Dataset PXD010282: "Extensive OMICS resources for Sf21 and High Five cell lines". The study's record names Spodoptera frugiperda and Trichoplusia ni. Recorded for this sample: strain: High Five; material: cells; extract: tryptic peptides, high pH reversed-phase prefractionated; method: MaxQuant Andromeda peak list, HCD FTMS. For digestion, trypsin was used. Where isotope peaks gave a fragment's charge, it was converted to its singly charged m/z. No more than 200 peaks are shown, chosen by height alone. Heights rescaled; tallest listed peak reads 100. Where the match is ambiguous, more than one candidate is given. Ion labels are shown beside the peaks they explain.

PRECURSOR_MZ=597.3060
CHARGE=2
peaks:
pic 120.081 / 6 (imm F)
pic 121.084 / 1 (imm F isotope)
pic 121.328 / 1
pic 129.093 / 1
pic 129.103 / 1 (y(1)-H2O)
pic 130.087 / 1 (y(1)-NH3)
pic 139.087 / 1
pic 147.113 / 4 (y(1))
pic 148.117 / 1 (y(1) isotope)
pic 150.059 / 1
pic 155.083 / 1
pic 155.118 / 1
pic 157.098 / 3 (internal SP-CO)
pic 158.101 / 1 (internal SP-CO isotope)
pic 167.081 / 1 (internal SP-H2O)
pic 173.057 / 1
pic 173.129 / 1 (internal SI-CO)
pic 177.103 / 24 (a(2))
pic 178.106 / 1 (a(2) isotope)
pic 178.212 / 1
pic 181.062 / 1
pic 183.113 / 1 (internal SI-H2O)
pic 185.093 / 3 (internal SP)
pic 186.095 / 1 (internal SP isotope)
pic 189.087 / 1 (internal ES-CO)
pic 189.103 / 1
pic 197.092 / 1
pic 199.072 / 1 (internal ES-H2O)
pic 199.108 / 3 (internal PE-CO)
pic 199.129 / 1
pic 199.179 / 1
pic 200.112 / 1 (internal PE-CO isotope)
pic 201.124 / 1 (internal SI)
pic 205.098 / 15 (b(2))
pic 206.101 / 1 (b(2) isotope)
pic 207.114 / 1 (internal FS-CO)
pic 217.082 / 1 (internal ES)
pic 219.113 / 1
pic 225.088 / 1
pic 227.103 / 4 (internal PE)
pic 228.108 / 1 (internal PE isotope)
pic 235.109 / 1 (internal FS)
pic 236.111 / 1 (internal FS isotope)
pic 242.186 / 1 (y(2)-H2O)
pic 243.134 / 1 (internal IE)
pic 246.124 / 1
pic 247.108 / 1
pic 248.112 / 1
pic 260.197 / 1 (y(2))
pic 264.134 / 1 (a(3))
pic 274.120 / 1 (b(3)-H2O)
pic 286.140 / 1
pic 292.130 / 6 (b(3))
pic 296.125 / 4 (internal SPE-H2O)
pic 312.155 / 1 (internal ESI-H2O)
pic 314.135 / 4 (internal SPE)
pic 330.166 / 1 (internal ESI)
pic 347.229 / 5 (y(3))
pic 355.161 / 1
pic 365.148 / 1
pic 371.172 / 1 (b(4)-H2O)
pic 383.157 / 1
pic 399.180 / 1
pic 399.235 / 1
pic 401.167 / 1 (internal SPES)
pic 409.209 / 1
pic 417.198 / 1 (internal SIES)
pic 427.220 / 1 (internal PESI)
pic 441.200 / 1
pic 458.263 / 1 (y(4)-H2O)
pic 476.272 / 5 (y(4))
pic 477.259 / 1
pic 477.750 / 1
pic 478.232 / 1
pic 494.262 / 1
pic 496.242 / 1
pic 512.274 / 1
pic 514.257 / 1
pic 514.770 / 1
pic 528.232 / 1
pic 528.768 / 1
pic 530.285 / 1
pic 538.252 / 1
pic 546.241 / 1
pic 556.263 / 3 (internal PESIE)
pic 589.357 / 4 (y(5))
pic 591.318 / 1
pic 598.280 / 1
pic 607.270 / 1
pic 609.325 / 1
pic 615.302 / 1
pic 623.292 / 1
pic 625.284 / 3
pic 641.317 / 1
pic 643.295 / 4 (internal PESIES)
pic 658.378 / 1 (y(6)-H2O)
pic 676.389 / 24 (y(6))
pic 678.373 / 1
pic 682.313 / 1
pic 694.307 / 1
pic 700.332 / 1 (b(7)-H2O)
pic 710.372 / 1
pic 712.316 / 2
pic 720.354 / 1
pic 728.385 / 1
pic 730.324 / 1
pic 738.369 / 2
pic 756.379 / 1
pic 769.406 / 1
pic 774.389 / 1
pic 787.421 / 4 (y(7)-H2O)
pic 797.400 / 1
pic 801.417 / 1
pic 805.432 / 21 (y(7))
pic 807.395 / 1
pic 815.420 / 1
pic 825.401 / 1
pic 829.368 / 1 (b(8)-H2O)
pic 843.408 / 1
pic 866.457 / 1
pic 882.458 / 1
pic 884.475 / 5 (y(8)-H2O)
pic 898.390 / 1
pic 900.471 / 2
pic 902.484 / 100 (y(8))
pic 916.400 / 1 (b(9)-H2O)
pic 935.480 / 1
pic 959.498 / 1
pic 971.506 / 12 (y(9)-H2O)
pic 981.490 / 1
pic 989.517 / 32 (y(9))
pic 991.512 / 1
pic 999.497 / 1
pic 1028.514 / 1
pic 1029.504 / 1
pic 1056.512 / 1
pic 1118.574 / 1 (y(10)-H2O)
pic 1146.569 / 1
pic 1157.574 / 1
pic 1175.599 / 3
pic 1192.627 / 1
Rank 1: GFSPESIESIK, 0.99
PTMs: none
Molecular formula: C53H84N12O19
Share of listed intensity explained: 88%
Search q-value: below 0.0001
From protein: Uncharacterized protein LOC113499552 (LOC113499552, A0A7E5W5V6)
Position in protein: 125-135
Order not shown by the fragments: G1-F2